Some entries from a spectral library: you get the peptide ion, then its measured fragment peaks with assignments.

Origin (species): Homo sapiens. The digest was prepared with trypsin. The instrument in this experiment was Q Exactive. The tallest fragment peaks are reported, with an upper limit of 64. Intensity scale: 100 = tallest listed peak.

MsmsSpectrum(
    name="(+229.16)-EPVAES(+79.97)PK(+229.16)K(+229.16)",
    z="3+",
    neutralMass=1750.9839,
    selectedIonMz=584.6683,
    mz_array=[110.071, 136.075, 158.129, 158.136, 159.133, 169.133, 175.156, 176.159, 188.159, 197.128, 230.169, 248.180, 268.165, 331.217, 358.209, 359.212, 376.274, 386.259, 415.293, 415.795, 450.307, 455.316, 456.264, 459.311, 460.257, 473.326, 514.828, 527.338, 550.346, 552.008, 555.332, 558.011, 598.373, 599.882, 601.420, 620.341, 626.369, 648.406, 655.432, 657.411, 672.458, 673.458, 712.927, 727.414, 742.480, 748.446, 748.945, 755.412, 757.450, 757.950, 760.487, 824.432, 830.584, 842.441, 871.519, 942.556, 1028.650, 1099.686, 1137.677, 1138.680, 1156.691, 1337.758, 1339.757, 1357.765],
    intensity_array=[4.1, 10.1, 3.2, 6.3, 4.6, 19.0, 8.5, 16.4, 15.2, 10.0, 100.0, 5.1, 5.7, 46.9, 2.9, 72.8, 22.3, 5.9, 2.9, 43.5, 4.4, 5.1, 10.4, 5.7, 3.5, 4.0, 3.6, 9.6, 6.3, 16.0, 15.9, 12.7, 3.4, 4.5, 3.1, 3.0, 15.0, 24.8, 3.6, 13.0, 15.6, 28.8, 3.6, 2.9, 3.2, 8.2, 17.4, 9.5, 7.5, 14.4, 3.7, 18.1, 6.7, 5.6, 4.2, 3.3, 3.3, 4.1, 6.8, 14.7, 6.4, 5.0, 6.7, 3.9],
    ann=["", "", "", "", "", "int PV-CO", "", "", "", "int PV", "intact tag", "", "int PVA", "a1", "", "b1", "y1", "", "", "y3(2+)", "y4-H3PO4(2+)", "int PK(+229.16)", "b2", "", "", "", "y5-H3PO4(2+)", "a3", "y6-H3PO4(2+)", "precursor-H3PO4(3+)", "b3", "", "a4", "y7-H3PO4(2+)", "", "", "b4", "y8-H3PO4(2+)", "", "", "", "", "", "a5", "", "", "", "b5", "", "", "", "b6-H3PO4", "y3", "", "", "", "y5-H3PO4", "y6-H3PO4", "", "", "", "", "", ""]
)
Assignment confidence: very high